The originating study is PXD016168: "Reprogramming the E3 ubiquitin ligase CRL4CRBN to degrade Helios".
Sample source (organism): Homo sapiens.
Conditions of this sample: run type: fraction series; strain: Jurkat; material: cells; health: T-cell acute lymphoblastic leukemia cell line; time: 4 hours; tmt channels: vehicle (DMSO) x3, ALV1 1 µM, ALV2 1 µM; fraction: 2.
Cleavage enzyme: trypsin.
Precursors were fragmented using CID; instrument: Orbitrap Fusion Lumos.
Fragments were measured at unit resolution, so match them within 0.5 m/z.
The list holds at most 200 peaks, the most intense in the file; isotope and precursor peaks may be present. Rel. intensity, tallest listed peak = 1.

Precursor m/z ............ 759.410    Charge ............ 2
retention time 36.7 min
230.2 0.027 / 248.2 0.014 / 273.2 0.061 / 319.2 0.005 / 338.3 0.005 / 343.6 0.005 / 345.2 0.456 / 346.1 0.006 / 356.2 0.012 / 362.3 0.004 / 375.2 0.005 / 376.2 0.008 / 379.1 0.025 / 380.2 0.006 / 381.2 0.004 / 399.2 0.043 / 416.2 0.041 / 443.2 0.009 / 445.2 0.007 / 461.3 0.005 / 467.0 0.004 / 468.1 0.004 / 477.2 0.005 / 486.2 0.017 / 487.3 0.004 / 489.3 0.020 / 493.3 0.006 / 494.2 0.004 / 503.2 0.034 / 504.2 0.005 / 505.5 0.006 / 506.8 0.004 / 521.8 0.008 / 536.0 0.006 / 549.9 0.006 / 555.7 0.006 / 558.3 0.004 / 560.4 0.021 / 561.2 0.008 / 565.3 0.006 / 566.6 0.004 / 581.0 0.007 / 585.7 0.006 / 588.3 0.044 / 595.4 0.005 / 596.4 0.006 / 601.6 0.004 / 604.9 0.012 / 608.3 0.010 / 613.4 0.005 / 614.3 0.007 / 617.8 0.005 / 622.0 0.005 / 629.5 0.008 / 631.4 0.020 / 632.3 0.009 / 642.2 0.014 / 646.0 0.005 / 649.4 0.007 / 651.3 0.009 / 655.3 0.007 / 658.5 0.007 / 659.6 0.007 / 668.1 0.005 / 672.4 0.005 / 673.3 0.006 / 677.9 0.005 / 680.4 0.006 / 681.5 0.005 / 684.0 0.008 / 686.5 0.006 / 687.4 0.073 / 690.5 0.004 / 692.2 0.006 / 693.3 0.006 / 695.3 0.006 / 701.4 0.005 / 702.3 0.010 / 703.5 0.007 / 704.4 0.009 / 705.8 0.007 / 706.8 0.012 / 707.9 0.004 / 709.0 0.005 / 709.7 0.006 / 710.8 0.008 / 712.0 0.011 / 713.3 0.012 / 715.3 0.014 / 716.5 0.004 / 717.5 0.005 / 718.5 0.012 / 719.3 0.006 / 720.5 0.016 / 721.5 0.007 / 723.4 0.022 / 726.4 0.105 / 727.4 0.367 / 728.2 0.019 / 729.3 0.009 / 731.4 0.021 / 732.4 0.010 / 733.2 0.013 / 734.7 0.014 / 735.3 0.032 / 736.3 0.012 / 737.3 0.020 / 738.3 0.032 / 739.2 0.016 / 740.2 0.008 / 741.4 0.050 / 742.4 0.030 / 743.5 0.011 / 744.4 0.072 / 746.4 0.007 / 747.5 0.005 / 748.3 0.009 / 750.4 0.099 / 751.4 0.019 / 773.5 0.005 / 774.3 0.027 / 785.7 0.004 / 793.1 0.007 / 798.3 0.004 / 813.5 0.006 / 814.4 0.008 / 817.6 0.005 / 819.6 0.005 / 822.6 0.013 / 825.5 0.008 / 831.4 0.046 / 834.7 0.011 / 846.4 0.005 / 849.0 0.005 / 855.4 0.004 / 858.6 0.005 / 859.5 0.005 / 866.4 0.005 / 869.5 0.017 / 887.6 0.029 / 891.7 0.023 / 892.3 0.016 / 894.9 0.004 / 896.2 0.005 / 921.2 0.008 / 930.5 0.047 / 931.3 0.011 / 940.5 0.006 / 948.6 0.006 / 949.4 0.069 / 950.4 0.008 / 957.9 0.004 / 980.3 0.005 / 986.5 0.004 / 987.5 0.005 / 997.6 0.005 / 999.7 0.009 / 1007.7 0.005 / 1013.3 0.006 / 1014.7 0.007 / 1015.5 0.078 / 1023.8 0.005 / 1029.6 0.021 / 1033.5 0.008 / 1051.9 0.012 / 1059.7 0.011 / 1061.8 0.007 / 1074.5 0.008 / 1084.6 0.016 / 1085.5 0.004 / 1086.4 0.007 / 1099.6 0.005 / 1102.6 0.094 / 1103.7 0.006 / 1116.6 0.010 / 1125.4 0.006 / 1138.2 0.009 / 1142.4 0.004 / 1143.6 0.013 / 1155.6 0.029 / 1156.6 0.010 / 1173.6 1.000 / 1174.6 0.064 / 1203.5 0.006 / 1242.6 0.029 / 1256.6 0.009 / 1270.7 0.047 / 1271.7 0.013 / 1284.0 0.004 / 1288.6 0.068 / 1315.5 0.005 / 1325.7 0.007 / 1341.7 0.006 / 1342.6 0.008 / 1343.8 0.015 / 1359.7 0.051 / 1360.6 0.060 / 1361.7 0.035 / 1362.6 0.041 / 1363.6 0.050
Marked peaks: 416.2 y4, 503.2 y5, 744.4 y7, 831.4 y8, 930.5 y9, 1029.6 y10, 1173.6 y12, 345.2 b1, 489.3 b3, 588.3 b4, 687.4 b5, 774.3 b6, 887.6 b7, 1015.5 b8, 1102.6 b9, 399.2 y4-NH3, 726.4 y7-H2O, 727.4 y7-NH3, 1155.6 y12-H2O, 560.4 a4, 750.4 precursor-H2O(2+), 504.2 y5 iso1, 728.2 y7-NH3 iso1, 931.3 y9 iso1, 1103.7 b9 iso1, 1156.6 y12-H2O iso1, 1174.6 y12 iso1
Peptide: (+229.16)-N(+0.98)GSVVSLQSPGSR
Confidence: very high, 99%
PTMs: a TMT 6/10/11-plex tag on the N-terminus and deamidation on N1; Elemental formula: C60[13C]4H109N18[15N]O23; Monoisotopic mass: 1516.8048 Da; Cleavages seen: 8 of 12; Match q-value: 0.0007; Source protein: DNA-binding protein RFX7 (RFX7, Q2KHR2); Taxon: Homo sapiens; Order not fixed by the main ion series: G2-S3, P10-R13